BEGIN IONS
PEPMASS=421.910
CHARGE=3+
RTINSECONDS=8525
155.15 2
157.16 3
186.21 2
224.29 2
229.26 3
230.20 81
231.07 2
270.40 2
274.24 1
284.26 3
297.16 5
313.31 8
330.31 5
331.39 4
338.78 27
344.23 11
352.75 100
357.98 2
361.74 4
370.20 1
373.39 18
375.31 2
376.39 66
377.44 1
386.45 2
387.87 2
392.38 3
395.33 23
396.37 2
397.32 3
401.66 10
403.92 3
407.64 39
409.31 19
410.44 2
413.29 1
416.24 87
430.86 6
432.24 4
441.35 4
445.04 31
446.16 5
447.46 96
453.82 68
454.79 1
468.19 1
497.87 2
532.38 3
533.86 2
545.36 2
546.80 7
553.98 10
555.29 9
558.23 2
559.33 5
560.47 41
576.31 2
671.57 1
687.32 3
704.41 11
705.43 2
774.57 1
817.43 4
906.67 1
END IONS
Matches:
  (+229.16)-ESLEEAK(+229.16) [tentative]
  (+229.16)-TDLEAEK(+229.16) [tentative]
Observed mass: 1262.708 Da
Annotation (best match): 447.46 (y2) | 416.24 (p-H2O 3+) | 376.39 (y1) | 445.04 (b6 2+) | 409.31 (b5 2+) | 344.23 (y4-H2O 2+) | 817.43 (b5) | 576.31 (y3) | 377.44 (y1 13C)

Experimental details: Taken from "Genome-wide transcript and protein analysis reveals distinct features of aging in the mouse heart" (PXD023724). The sample is from Mus musculus. Whole hearts lysed in SDS buffer, reduced/alkylated, methanol/chloroform precipitated, Lys-C/trypsin digested, TMT 10-plex labelled, basic reversed-phase fractionated into 24 fractions, LC-MS/MS on Orbitrap Fusion. The sample: strain: Diversity Outbred; material: heart; mixed in run: 10 mice of ages 6, 12 and 18 months, both sexes. Enzyme used for proteolysis: trypsin. The spectra come from Orbitrap Fusion, and fragmentation was by CID. MS2 resolution: low (0.5 m/z tolerance).